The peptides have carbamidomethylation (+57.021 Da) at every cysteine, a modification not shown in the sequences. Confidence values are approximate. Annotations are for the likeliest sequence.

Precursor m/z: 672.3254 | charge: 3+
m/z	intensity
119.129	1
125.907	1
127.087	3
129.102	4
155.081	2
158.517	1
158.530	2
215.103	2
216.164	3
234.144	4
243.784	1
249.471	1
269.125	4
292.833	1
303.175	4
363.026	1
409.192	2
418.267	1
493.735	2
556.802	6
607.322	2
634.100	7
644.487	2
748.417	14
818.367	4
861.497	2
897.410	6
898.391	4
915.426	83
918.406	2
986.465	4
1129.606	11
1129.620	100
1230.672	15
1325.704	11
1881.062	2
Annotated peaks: 303.175 (y3), 493.735 (y11++), 818.367 (y9), 897.410 (y10-H2O), 915.426 (y10), 986.465 (y11)
Leading candidate: GSGDVCGVLALAPGTNAGDGAR
Probability: 0.60
Precursor neutral mass: 2013.954 Da

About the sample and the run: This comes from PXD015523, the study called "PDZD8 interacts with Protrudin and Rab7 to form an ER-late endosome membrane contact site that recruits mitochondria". The material is from Homo sapiens. Experimental condition: strain: HCT116; material: cells; treatment: DSP crosslinking; extract: immunoprecipitation, on-bead tryptic digest. The digest was prepared with trypsin. The mass spectrometer was Q Exactive Plus. Fragment peaks have been charge-reduced to 1+ wherever their charge could be determined.